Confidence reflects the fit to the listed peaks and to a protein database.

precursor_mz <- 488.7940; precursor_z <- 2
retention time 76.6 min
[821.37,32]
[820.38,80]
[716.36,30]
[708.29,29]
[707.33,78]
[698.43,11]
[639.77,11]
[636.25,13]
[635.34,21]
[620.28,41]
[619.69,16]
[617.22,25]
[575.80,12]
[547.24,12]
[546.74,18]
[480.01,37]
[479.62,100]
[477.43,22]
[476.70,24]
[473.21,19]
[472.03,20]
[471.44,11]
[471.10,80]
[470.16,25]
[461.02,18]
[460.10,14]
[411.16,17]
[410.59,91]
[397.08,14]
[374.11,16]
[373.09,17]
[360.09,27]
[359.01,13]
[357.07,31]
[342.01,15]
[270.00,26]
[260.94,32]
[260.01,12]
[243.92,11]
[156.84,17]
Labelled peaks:
y2: 260.94
y3: 360.09
y4: 473.21
y5: 620.28
y6: 707.33
y7: 820.38
y7++: 410.59
y8++: 460.10
b2: 156.84
b3: 270.00
b4: 357.07
b6: 617.22
b7: 716.36
y3-H2O: 342.01
p-H2O++: 479.62
y6 isotope: 708.29
y7 isotope: 821.37
Peptide: GVLSFLVNK, 99%
Calculated mass: 975.5753 Da
Matched intensity: 60%
Cleavages seen: 7 of 8
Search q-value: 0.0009
Cleavage: one end was not made by the enzyme

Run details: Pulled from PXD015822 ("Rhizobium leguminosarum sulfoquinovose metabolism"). Derived from Rhizobium cf. leguminosarum. The sample: material: whole cell lysate; treatment: sulfoquinovose. The proteins were cleaved with trypsin. The instrument was LTQ Orbitrap Elite, and the fragmentation method was CID. Low-resolution MS/MS; allow 0.5 m/z on fragment masses.